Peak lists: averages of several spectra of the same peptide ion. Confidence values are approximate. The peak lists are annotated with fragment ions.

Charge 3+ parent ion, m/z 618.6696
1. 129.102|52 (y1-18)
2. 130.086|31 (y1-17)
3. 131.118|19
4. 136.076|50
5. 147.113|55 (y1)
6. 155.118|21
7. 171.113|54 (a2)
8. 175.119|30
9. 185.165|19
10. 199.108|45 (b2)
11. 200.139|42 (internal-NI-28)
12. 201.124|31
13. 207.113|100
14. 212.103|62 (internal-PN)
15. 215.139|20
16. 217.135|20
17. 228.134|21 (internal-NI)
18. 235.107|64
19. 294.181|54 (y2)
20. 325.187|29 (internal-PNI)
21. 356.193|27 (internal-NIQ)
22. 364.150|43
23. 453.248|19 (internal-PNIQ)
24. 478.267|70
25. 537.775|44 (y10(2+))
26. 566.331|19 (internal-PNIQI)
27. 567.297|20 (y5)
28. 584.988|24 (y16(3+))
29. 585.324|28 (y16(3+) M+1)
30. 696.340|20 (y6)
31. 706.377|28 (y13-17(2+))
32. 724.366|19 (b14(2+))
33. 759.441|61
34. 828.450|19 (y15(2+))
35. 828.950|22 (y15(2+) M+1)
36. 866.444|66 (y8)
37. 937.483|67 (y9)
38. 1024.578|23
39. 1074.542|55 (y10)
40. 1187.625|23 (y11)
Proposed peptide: TPNIQIIHAGLECGLFK (prob. 0.99)
Protein: Cytosol non-specific dipeptidase (pepD, P15288) | Location: 422-438 | Taxon: Escherichia coli | Order taken from the database: N3-I6, G10-L11, C13-G14

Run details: Organism(s): Escherichia coli. MS2 fragmentation method: HCD.